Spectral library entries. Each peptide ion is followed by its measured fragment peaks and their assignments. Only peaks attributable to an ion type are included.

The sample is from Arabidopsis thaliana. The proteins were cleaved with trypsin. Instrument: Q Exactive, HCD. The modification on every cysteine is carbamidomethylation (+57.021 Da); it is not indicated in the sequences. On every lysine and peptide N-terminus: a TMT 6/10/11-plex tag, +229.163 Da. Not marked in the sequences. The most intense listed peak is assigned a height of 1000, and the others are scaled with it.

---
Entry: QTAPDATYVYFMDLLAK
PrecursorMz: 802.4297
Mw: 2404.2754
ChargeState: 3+
mzs: [120.080, 136.075, 230.169, 263.138, 283.144, 311.136, 358.228, 376.274, 394.140, 447.310, 459.274, 560.397, 673.481, 742.391, 771.483, 788.514, 813.429, 896.459, 897.476, 914.472, 1077.539, 1176.614]
intensities: [218, 1000, 488, 69, 139, 53, 55, 449, 79, 691, 50, 334, 102, 142, 54, 152, 143, 402, 150, 300, 182, 176]
assignment: ["immonium F", "immonium Y", "cleaved tag", "internal YV", "internal YF-CO", "internal YF", "b1", "y1", "internal FMD", "y2", "b2", "y3", "y4", "b5", "y5-NH3", "y5", "b6", "b7-H2O", "b7-H2O 13C", "b7", "b8", "b9"]
Reliability: 0.99